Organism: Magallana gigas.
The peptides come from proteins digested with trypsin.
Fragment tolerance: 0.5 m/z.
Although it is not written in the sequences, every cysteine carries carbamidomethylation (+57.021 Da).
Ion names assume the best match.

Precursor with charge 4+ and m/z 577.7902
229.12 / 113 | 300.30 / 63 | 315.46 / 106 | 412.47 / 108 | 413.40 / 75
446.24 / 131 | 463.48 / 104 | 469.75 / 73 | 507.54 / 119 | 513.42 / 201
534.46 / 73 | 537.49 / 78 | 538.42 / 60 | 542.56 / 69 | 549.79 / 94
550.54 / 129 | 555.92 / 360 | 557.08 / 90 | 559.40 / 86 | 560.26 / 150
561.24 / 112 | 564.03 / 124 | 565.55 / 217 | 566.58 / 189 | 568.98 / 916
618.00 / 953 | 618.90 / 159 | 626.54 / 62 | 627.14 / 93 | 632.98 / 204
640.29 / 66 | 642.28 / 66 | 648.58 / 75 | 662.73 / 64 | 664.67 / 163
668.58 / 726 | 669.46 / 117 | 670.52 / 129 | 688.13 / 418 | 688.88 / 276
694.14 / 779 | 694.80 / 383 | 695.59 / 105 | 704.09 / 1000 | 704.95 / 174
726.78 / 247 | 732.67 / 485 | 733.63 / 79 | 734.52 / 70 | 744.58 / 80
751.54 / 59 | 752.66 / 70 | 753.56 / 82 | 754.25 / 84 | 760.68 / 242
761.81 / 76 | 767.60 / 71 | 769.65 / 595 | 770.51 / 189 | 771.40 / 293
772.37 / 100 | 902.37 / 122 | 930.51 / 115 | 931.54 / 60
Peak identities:
618.00 y11^2
412.47 y11^3
668.58 y12^2 +T
446.24 y12^3
704.09 y13^2 +A
469.75 y13^3
769.65 y14^2 +M
632.98 y17^3 +NDE
670.52 y18^3 +L
694.14 y19^3 +A
732.67 y20^3 +D
229.12 b2 +ID
300.30 b3 +A
642.28 b6 +LND
771.40 b7 +E
902.37 b8 +M
754.25 b7-NH3
772.37 b7 isotope
Best match: IDALNDEMATPLHIAAAYNHK 99%
Modified residues: none; Mass error: -0.0 ppm; Bonds covered: 9 of 20